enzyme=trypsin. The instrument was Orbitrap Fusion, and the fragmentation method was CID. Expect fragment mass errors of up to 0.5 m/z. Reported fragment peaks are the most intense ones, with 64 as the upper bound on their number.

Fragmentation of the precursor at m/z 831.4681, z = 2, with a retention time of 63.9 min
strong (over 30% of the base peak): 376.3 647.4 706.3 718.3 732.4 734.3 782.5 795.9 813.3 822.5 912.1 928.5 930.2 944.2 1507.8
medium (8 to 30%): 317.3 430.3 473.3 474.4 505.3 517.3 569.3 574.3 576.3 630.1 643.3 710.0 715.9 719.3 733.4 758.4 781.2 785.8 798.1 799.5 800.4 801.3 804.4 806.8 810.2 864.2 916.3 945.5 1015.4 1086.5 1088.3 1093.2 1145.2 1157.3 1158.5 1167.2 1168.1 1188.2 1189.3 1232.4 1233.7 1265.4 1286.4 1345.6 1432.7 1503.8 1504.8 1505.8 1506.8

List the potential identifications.
(tmt)-SLSGC(cam)PIAAAEK(tmt), 0.99

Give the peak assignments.
317.3 is b1, 376.3 is y1, 430.3 is b2, 505.3 is y2, 517.3 is b3, 574.3 is b4, 576.3 is y3, 647.4 is y4, 706.3 is a5, 718.3 is y5, 719.3 is y5 iso1, 734.3 is b5, 813.3 is b6-H2O, 822.5 is prec-H2O²⁺, 928.5 is y7, 944.2 is b7, 1015.4 is b8, 1086.5 is b9, 1232.4 is y10, 1286.4 is b11, 1345.6 is y11

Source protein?
Suppression of tumorigenicity 18 protein (ST18, O60284), residues 432 to 443; the same sequence is also encoded elsewhere (other genes: 2).